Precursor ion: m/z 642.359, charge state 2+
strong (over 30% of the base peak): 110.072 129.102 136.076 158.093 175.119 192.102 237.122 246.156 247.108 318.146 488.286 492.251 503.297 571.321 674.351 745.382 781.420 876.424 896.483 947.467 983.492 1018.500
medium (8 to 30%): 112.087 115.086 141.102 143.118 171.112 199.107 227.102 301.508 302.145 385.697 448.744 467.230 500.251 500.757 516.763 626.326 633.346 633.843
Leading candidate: LGLPREDALSGR (0.90)
Modifications: none
Explained intensity: 29%
Cleavages seen: 4 of 11
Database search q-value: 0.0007
Observed mass: 1282.703 Da
Residues whose order the peaks leave open: L1-G2, P4-D7, A8-G11
Identified fragments: y1 175.119; y5 503.297; y9(2+) 500.757; b2 171.112; b7 781.420; y1-17 158.093; y3-17 302.145; y9-17 983.492; y9-17(2+) 492.251; a2 143.118; parent-18(2+) 633.346; parent-17(2+) 633.843; imm. R-17 112.087

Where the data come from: Sample source (organism): Streptomyces peucetius subsp. caesius. The digesting enzyme was trypsin. Tandem mass spectra were obtained on Q Exactive HF by means of HCD fragmentation.